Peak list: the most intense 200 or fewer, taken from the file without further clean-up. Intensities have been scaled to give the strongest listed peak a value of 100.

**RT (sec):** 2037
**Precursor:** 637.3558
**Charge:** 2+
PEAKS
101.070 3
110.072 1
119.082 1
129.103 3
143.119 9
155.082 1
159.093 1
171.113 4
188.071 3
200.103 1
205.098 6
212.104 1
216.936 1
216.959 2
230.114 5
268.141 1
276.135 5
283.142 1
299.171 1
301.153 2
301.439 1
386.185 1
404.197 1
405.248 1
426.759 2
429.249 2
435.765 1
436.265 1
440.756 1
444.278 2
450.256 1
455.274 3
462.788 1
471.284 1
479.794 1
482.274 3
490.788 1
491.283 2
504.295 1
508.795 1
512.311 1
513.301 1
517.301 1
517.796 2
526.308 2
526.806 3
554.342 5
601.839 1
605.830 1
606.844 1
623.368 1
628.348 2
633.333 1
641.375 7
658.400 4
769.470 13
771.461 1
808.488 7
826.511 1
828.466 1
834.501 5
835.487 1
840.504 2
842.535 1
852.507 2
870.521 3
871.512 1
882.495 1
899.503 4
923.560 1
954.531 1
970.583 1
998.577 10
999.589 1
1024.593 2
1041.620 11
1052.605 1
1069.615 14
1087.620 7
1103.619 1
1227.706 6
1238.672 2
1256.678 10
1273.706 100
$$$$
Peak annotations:
  205.10 y1
  276.14 y2
  404.20 y3
  633.33 y5
  601.84 y10^2+
  171.11 b2
  299.17 b3
  455.27 b4
  554.34 b5
  641.38 b6
  769.47 b7
  870.52 b8
  435.77 b8^2+
  998.58 b9
  1069.62 b10
  386.19 y3-H2O
  623.37 b6-H2O
  852.51 b8-H2O
  426.76 b8-H2O^2+
  490.79 b9-H2O^2+
  491.28 b9-NH3^2+
  526.31 b10-H2O^2+
  143.12 a2
  970.58 a9
  1041.62 a10
  628.35 prec-H2O^2+
  1273.71 prec
  283.14 int. TQA-H2O
  301.15 int. TQA
  429.25 int. KTQA
  101.07 imm(Q)
  159.09 imm(W)
  999.59 b9 isotope
Peptide call: AVQRVSKTQAW (99%)
Chemical formula: C56H92N18O16 | Calculated mass: 1272.6939 Da | Precursor error: +2.5 ppm | Matched intensity: 70% | Cleavages seen: 10 of 10 | Species: Homo sapiens

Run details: The sample under study is from Homo sapiens. Sample details: extract: MHC class I immunoprecipitated peptides. Note that the peptides were measured with no protease digestion. Spectra from orbitrap.